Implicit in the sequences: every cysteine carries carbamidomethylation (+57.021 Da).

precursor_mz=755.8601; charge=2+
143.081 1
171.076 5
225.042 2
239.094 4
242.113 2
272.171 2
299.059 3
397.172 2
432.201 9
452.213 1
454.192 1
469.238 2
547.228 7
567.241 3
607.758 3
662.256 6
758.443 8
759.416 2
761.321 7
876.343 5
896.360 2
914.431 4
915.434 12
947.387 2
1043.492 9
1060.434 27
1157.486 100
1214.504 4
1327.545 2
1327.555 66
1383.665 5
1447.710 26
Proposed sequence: GPEPDDETELRPR, 60%
Neutral mass: 1509.706 Da
Identified fragments: [(272.171, "y2")]

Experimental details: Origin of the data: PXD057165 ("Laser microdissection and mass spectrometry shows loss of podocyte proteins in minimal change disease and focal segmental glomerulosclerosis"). The sample comes from Homo sapiens. Sample conditions: material: kidney glomeruli (laser-microdissected, FFPE biopsy); clinical group: primary focal segmental glomerulosclerosis. Enzymatic digestion was performed using trypsin. For these measurements the instrument was Q Exactive.